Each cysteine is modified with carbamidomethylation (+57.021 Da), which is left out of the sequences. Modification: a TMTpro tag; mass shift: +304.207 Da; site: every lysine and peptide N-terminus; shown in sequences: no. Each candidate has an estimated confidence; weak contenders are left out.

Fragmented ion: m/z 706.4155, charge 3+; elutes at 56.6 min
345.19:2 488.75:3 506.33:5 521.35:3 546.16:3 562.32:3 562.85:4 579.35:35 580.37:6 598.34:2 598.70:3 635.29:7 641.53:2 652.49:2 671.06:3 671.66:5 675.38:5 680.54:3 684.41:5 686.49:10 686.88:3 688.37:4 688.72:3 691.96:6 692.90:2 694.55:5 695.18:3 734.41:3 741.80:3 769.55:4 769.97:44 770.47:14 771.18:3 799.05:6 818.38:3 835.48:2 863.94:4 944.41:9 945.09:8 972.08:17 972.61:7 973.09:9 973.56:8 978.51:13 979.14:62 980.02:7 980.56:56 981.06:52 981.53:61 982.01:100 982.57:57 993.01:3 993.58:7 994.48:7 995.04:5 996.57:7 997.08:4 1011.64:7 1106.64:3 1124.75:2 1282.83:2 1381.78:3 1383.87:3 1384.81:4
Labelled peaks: 345.19 (y_3) | 579.35 (y_5) | 1011.64 (y_6) | 1124.75 (y_7) | 562.85 (y_7^2) | 598.34 (y_8^2) | 1282.83 (y_9) | 1383.87 (y_10) | 799.05 (y_12^2) | 521.35 (b_2) | 635.29 (b_3) | 734.41 (b_4) | 835.48 (b_5) | 1106.64 (b_8) | 769.97 (b_9^2) | 972.08 (b_13^2) | 562.32 (y_5-NH3) | 580.37 (y_5 iso1)
Sequences that fit:
* SENVTSALKPHGIR [99%]
PTMs: only the fixed ones; Elemental formula: C80[13C]14H159N23[15N]4O27; Monoisotopic mass: 2116.2250 Da; Precursor mass error: -0.1 ppm; Share of listed intensity explained: 20%; Cleavages seen: 10 of 13; From protein: TraB protein (KY5_2571, A0A291Q7A6); Taxon: Streptomyces formicae; Precursor neutral mass: 2116.225 Da; Stretches of unproven order: S1-E2, P10-H11, G12-I13

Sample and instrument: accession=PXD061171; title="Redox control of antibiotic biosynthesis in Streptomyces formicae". Species sampled: Streptomyces formicae. Sample details: material: whole-cell biomass; medium: SFM agar; time: 5 days growth. Digested with trypsin. The instrument was Orbitrap Eclipse, and the fragmentation method was CID. Expect fragment mass errors of up to 0.5 m/z.